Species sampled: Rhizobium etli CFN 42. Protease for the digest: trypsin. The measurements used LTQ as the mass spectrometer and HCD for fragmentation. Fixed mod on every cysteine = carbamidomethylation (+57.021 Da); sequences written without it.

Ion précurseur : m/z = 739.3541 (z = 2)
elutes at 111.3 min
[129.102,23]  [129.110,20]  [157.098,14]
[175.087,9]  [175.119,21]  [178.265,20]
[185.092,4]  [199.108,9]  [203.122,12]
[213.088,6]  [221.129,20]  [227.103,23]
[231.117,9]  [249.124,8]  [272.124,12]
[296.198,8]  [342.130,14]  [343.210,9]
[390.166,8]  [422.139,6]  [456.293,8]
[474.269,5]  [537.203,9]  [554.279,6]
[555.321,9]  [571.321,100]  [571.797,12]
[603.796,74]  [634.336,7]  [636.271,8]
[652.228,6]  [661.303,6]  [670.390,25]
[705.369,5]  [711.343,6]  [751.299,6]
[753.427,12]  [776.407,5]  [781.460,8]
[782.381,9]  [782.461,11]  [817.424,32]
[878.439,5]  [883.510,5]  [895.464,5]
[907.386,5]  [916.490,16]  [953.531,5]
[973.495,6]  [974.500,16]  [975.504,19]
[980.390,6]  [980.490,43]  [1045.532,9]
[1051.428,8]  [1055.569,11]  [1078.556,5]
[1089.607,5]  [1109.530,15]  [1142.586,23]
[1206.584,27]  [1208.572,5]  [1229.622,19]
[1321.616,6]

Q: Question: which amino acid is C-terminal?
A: That is arginine (R).

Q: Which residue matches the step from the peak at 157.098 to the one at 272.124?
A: gap=115.026; residue=aspartate (D); residue mass=115.027

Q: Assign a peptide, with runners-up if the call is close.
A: GVDPEYM(+15.99)VPGLER [99%]

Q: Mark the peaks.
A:
mz,ion
175.119,y1
474.269,y4
571.321,y5
670.390,y6
817.424,y7
980.490,y8
1109.530,y9
1206.584,y10
603.796,y10²⁺
1321.616,y11
661.303,y11²⁺
157.098,b2
272.124,b3
907.386,b8
753.427,y7-CH4SO
916.490,y8-CH4SO
1045.532,y9-CH4SO
1142.586,y10-CH4SO
571.797,y10-CH4SO²⁺
129.102,a2
185.092,int(DP-CO)
199.108,int(PE-CO)
213.088,int(DP)
227.103,int(PE)
342.130,int(DPE)
390.166,int(PEY)
537.203,int(PEYM(+15.99))
636.271,int(PEYM(+15.99)V)

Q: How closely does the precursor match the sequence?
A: Against the calculated m/z of 739.3532, the error is +1.2 ppm.

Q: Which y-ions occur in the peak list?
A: y1, y4, y5, y6, y7, y8, y9, y10 and y11.

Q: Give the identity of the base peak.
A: The signal at m/z 571.321 is annotated y5: the last 5 residues (PGLER), charge 1+.